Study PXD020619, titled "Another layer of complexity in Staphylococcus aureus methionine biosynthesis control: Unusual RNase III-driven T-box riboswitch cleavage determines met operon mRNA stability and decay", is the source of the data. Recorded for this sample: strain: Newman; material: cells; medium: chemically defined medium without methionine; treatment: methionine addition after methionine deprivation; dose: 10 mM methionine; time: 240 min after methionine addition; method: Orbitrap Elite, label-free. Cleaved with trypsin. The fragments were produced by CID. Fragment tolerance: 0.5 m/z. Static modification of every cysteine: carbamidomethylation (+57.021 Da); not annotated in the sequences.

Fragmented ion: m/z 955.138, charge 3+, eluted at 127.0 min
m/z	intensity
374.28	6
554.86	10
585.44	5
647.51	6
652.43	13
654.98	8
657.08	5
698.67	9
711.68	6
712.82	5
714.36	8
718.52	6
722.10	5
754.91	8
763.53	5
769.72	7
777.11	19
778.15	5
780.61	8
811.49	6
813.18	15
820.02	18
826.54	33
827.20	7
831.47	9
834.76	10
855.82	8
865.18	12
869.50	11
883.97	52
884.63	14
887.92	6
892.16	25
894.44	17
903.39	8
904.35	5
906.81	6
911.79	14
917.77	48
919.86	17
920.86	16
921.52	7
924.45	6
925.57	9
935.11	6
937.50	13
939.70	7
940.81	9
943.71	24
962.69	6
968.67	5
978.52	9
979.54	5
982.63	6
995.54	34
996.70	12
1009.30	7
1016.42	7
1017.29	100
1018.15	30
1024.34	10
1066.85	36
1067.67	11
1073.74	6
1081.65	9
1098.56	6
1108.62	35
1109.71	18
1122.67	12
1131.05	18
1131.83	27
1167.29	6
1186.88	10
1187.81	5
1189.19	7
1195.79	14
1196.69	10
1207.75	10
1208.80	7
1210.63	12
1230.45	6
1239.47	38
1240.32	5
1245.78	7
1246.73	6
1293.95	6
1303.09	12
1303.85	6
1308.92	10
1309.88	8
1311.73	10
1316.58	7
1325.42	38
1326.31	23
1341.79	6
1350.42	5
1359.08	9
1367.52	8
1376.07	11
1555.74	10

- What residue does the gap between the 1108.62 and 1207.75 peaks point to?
  The gap amounts to 99.13; the matching residue is valine (V) at residue mass 99.07.

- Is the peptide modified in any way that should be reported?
  Modifications to report: none.

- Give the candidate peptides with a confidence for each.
  1. LTGDSEEVHIDDLMTVITNKYDNLK [very high, 99%]

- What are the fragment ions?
  374.28 y3, 554.86 y9^2, 652.43 y5, 654.98 y11^2, 714.36 b7-18, 777.11 y13^2, 780.61 y6, 820.02 b15-18^2, 826.54 y21^3, 831.47 b8, 834.76 y14^2, 869.50 b16-18^2, 883.97 y23^3, 892.16 y15^2, 894.44 y7, 917.77 y24^3, 935.11 b17^2, 978.52 y8-17, 979.54 y8-17 M+1, 995.54 y8, 996.70 y8 M+1, 1017.29 y17^2, 1066.85 y18^2, 1081.65 b10, 1108.62 y9, 1109.71 y9 M+1, 1131.05 y19^2, 1195.79 y20^2, 1207.75 y10, 1208.80 y10 M+1, 1239.47 y21^2, 1245.78 b22^2, 1303.09 b23^2, 1308.92 y11, 1309.88 y11 M+1, 1311.73 b12, 1325.42 y23^2, 1359.08 b24^2, 1376.07 y24^2, 1555.74 b14

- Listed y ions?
  y3, y5, y6, y7, y8, y9, y10, y11, y13, y14, y15, y17, y18, y19, y20, y21, y23 and y24.